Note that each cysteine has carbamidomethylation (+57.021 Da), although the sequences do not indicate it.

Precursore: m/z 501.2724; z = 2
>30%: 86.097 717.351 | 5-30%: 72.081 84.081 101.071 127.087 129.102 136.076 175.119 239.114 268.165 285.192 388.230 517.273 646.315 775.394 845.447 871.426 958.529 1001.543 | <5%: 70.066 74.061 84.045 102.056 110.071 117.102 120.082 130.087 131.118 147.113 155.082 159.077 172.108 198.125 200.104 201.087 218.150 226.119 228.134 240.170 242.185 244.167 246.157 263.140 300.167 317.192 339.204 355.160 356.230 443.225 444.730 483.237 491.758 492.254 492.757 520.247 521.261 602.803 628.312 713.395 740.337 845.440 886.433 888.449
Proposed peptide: LK[+43.0058]AEEAAAR - 0.90
Molecular formula: C41H72N14O15
Precursor mass error: +0.1 ppm
Share of listed intensity explained: 58%
Taxon: Pseudomonas aeruginosa
Precursor neutral mass: 1000.530 Da
Interpreted peaks:
84.045 E-H2O immonium
86.097 L/I immonium
102.056 E immonium
175.119 y1
201.087 internal-AE
246.157 y2
268.165 b2-NH3
285.192 b2
300.167 y3-NH3
317.192 y3
339.204 b3-NH3
356.230 b3
388.230 y4
444.730 y8(2+)
492.757 p-NH3(2+)
517.273 y5
646.315 y6
717.351 y7
871.426 y8-NH3
888.449 y8
1001.543 p

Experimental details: The sample was prepared from Pseudomonas aeruginosa BWHPSA046. Recorded for this sample: strain: PAO1; material: total cell lysate; extract: streptavidin enrichment of desthiobiotin-clicked proteins. Peptides were produced with trypsin as the protease. Instrument for these spectra: Q Exactive Plus. The peak lists were processed by MaxQuant, which moves fragments of known charge to their 1+ m/z.